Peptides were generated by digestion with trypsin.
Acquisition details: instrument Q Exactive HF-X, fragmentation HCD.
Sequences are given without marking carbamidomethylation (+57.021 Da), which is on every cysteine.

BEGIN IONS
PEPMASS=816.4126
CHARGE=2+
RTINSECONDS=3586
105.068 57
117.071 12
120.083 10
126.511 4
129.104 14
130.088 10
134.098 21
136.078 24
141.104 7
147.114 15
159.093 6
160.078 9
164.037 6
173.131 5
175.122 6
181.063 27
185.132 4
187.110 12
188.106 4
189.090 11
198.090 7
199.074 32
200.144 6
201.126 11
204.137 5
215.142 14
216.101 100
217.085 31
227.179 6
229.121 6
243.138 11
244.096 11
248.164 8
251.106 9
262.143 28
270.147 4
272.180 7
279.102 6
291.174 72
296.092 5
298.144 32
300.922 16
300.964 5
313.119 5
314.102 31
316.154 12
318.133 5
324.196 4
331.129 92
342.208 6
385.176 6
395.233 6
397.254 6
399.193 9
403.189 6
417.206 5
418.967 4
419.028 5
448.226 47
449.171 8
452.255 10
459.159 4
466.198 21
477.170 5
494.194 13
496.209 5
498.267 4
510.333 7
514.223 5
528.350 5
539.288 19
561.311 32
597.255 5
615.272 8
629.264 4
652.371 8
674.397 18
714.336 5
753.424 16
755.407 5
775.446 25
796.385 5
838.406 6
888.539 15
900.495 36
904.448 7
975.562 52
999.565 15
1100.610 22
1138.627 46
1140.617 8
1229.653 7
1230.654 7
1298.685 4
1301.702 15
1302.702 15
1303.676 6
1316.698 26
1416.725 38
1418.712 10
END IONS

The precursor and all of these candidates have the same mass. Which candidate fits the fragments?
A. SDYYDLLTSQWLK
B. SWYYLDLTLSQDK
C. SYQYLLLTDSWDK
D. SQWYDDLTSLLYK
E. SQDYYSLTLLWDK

E. Matching the b and y ions to the spectrum gives 1 for A, 2 for B, 4 for C, 3 for D and 13 for E.

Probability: 0.99
Labelled peaks: y1-H2O = 129.104, y1-NH3 = 130.088, Imm-Y = 136.078, y1 = 147.114, Imm-W = 159.093, int(SL-CO) = 173.131, a2 = 188.106, b2-H2O = 198.090, b2-NH3 = 199.074, int(SL) = 201.126, int(LT) = 215.142, b2 = 216.101, int(LL) = 227.179, int(QD) = 244.096, int(YS) = 251.106, y2 = 262.143, int(DY) = 279.102, b3-H2O = 313.119, b3-NH3 = 314.102, b3 = 331.129, y3 = 448.226, a4 = 466.198, b4-NH3 = 477.170, b4 = 494.194, y4 = 561.311, y5 = 674.397, y6 = 775.446, y7 = 888.539, y8 = 975.562, y9 = 1138.627, y10 = 1301.702, y10 iso1 = 1302.702, y11 = 1416.725